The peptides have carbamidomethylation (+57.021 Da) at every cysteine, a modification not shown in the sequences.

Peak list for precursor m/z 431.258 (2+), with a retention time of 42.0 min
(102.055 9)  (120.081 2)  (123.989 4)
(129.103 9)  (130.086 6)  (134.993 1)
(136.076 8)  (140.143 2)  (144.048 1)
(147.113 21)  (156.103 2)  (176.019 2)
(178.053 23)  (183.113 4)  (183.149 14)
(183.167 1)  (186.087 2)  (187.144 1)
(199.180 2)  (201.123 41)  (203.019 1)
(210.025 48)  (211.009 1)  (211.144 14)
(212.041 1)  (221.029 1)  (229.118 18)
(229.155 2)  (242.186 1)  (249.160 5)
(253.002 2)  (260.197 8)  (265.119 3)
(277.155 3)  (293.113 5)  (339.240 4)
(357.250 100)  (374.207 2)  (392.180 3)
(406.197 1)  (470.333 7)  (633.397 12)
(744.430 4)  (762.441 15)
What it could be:
  VEYIPLK (confidence 99%)
PTMs: none; Share of listed intensity explained: 75%; Backbone bonds with an ion: 6 of 6; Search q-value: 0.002; Neutral mass: 860.501 Da; Order taken from the database: none
Interpreted peaks:
- y_1, 147.113
- y_2, 260.197
- y_3, 357.250
- y_4, 470.333
- y_5, 633.397
- y_6, 762.441
- b_2, 229.118
- b_3, 392.180
- y_1-H2O, 129.103
- y_1-NH3, 130.086
- y_2-H2O, 242.186
- y_3-H2O, 339.240
- y_6-H2O, 744.430
- a_2, 201.123
- int IP-CO, 183.149
- int IP, 211.144
- int YI-CO, 249.160
- int EY-CO, 265.119
- int YI, 277.155
- int EY, 293.113
- int YIP, 374.207
- int EYI, 406.197
- imm(E), 102.055
- imm(Y), 136.076

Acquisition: Protease for the digest: trypsin. Note that the data were acquired on Q Exactive with HCD fragmentation.